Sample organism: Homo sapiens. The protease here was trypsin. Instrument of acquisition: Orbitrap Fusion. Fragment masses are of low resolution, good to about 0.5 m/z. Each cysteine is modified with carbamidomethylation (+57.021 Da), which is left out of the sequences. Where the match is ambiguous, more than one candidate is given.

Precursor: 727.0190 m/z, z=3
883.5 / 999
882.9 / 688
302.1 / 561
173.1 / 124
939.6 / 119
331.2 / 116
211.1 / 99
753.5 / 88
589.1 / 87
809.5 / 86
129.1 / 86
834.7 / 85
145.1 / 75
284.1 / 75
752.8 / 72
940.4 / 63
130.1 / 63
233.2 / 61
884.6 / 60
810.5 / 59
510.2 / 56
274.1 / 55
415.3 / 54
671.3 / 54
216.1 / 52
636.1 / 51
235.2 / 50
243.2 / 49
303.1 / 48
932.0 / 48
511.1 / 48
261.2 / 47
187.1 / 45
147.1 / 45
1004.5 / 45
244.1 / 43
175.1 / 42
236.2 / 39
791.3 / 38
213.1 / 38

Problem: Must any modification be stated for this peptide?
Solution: No, nothing to report.

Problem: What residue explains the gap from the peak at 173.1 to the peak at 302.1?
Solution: Observed 129.0, residue mass 129.0, matched to glutamate (E).

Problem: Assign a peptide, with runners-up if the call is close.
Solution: DGEIPYYAEVVATNNPDRR, high, 99%

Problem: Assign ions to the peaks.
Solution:
- 145.1: a(2)
- 173.1: b(2)
- 175.1: y(1)
- 274.1: a(3)
- 284.1: b(3)-18
- 302.1: b(3)
- 331.2: y(2)
- 415.3: b(4)
- 589.1: y(15)(3+)
- 636.1: y(11)(2+)
- 671.3: y(12)(2+)
- 834.7: y(14)(2+)
- 882.9: y(15)(2+)
- 939.6: y(16)(2+)